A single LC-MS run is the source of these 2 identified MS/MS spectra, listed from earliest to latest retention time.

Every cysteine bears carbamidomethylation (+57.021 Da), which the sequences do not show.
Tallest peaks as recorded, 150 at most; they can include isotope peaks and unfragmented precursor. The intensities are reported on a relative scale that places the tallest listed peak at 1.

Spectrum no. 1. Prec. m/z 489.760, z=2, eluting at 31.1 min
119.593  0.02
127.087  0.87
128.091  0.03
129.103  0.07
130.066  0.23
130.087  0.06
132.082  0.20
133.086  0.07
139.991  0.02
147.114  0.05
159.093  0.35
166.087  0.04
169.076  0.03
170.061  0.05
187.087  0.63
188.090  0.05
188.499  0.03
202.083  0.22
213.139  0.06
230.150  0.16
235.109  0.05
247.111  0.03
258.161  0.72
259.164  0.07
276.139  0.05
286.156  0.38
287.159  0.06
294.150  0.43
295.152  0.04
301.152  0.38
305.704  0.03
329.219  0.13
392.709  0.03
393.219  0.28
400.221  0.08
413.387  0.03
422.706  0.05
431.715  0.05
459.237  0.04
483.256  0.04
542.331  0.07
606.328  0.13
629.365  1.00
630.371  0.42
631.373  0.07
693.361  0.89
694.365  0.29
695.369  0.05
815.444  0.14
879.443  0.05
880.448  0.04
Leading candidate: VWSNVVM(ox)K, probability 0.99
Elemental formula: C44H71N11O12S; Bond coverage: 6 of 7
Annotation:
147.11 y_1
294.15 y_2
393.22 y_3
606.33 y_5
693.36 y_6
879.44 y_7
286.16 b_2
129.10 y_1-H2O
130.09 y_1-NH3
230.15 y_2-CH4SO
276.14 y_2-H2O
329.22 y_3-CH4SO
542.33 y_5-CH4SO
629.37 y_6-CH4SO
815.44 y_7-CH4SO
431.72 y_7-NH3 2+
258.16 a_2
202.08 SN internal
247.11 VM(ox) internal
301.15 SNV internal
400.22 SNVV internal
159.09 W immonium
259.16 a_2 13C
287.16 b_2 13C
295.15 y_2 13C
630.37 y_6-CH4SO 13C
631.37 y_6-CH4SO 13C2
694.37 y_6 13C
695.37 y_6 13C2
880.45 y_7 13C

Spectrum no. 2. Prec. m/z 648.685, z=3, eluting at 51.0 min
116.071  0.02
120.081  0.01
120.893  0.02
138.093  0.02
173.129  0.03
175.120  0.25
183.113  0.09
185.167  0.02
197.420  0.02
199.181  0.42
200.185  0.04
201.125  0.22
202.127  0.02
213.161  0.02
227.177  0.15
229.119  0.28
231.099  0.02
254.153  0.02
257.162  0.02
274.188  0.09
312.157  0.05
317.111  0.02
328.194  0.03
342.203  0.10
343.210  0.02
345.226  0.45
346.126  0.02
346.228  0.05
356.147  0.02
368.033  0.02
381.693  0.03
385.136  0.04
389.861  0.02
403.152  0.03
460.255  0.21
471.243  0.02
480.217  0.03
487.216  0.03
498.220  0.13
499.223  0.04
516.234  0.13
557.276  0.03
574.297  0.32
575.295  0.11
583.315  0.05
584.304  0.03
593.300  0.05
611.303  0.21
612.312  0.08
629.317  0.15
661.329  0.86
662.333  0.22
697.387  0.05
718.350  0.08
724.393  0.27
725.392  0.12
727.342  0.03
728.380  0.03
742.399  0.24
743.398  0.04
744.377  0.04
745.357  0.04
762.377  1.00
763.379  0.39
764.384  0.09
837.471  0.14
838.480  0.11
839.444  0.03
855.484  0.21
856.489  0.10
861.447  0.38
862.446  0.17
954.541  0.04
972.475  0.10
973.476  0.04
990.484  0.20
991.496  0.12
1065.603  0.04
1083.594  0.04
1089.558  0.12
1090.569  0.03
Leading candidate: ILGTEDLIVEVTSNDAVR, probability 0.99
Elemental formula: C83H142N22O31; Bond coverage: 13 of 17
Annotation:
175.12 y_1
274.19 y_2
345.23 y_3
460.26 y_4
574.30 y_5
661.33 y_6
762.38 y_7
381.69 y_7 2+
861.45 y_8
990.48 y_9
1089.56 y_10
227.18 b_2
629.32 b_6
742.40 b_7
855.48 b_8
1083.59 b_10
257.16 y_2-NH3
557.28 y_5-NH3
745.36 y_7-NH3
972.48 y_9-H2O
611.30 b_6-H2O
724.39 b_7-H2O
837.47 b_8-H2O
199.18 a_2
173.13 VT-CO internal
183.11 VT-H2O internal
185.17 IV-CO internal
201.13 VT internal
213.16 IV internal
229.12 DL internal
231.10 TE internal
317.11 SND internal
342.20 DLI internal
346.13 TED internal
471.24 EDLI internal
200.19 a_2 13C
202.13 VT internal 13C
346.23 y_3 13C
612.31 b_6-H2O 13C
662.33 y_6 13C
725.39 b_7-H2O 13C
743.40 b_7 13C
763.38 y_7 13C
764.38 y_7 13C2
838.48 b_8-H2O 13C
856.49 b_8 13C
862.45 y_8 13C
973.48 y_9-H2O 13C
991.50 y_9 13C
1090.57 y_10 13C

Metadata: Organism: Homo sapiens. Ion dissociation was performed by HCD.